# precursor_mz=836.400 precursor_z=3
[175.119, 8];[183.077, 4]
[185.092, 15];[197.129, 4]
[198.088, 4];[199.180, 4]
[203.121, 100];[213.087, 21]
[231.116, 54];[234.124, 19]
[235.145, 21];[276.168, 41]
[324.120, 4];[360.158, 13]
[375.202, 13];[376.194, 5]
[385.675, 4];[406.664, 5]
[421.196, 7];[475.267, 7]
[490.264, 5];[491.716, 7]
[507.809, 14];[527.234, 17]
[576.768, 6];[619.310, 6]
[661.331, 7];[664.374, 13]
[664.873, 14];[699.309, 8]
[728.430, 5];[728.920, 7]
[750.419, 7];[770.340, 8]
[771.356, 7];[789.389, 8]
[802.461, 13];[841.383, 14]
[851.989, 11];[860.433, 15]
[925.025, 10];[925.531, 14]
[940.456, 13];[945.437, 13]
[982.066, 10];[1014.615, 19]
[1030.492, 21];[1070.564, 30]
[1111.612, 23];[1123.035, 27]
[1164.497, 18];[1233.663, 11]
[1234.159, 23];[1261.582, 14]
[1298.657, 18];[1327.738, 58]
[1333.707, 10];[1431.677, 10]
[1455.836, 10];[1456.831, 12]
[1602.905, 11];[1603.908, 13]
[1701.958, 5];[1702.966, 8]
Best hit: VYGQGLSEGRTFEMSDFIVDTR (good, 90%)
PTMs: none | Molecular formula: C109H167N29O37S | Theoretical neutral mass: 2506.1798 Da | Backbone bonds with an ion: 7 of 21 | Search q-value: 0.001 | Species: Mus musculus | Order not fixed by the main ion series: V1-Y2, G3-Q4, G5-L6, S7-D16, F17-I18, V19-D20
Matched peaks: 276.168: y2+, 1123.035: y20++, 235.145: a2+, 1030.492: y18++, 945.437: y16++, 175.119: y1+, 750.419: y6+, 490.264: y4+
Probably co-isolated: VMEPDPYSDHVAAVAQSSAGSDLFVFKPSEPRPLYIQK (5+), giving 231.116: b2+, 360.158: b3+, 1014.615: y8+, 1327.738: y11+, 1455.836: y12+, 1602.905: y13+

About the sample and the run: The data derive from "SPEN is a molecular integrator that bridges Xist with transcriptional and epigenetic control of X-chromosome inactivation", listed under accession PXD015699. Organism of origin: Mus musculus. Sample conditions: material: nuclear extract; extract: GFP-trap immunoprecipitate. The proteins had been digested by trypsin. Which instrument and fragmentation? Q Exactive HF-X and HCD.